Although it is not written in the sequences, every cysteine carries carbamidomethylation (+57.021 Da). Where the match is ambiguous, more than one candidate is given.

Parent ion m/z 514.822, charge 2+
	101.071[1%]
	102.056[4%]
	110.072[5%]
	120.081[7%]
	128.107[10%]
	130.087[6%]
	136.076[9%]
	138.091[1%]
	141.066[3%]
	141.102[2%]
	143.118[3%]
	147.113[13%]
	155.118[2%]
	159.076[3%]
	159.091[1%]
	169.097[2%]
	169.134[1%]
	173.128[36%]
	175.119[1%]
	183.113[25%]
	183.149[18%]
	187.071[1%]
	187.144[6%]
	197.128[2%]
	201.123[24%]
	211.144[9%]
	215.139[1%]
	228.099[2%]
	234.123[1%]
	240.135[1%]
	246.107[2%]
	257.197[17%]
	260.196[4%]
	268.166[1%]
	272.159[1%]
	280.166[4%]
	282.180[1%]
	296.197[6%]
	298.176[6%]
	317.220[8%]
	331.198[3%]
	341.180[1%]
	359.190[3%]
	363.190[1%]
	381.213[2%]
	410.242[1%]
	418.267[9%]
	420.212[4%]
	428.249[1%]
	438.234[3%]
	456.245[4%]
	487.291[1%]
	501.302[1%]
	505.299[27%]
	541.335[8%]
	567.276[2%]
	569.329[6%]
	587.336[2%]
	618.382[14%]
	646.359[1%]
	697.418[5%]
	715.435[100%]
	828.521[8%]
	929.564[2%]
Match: VTIPLSTGLK [0.99]
Mods: none | Calculated mass: 1027.6277 Da | Cleavages seen: 9 of 9 | Protein match: HDOD domain-containing protein (TPE_2293, S5ZQ42) | Residues: 212-221 | Stretches of unproven order: none
What each peak is: 715.435 (y7) | 173.128 (a2) | 505.299 (y5) | 183.113 (b2-18) | 201.123 (b2) | 183.149 (internal IP-28) | 618.382 (y6) | 147.113 (y1) | 418.267 (y4) | 211.144 (internal IP) | 317.220 (y3) | 828.521 (y8) | 569.329 (internal PLSTGL) | 130.087 (y1-17) | 187.144 (internal TI-28) | 298.176 (internal PLS) | 296.197 (b3-18) | 697.418 (y7-18) | 456.245 (internal PLSTG) | 280.166 (internal PLS-18) | 260.196 (y2) | 141.066 (internal TG-18) | 159.076 (internal TG) | 359.190 (internal LSTG) | 197.128 (internal TI-18) | 246.107 (internal STG) | 929.564 (y9) | 228.099 (internal STG-18) | 215.139 (internal TI) | 487.291 (y5-18) | 272.159 (internal TGL)

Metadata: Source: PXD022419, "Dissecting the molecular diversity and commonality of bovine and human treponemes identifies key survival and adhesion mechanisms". Sample conditions: organism: Treponema pedis; material: cell pellet. Proteins were proteolysed with trypsin. Source instrument: Q Exactive.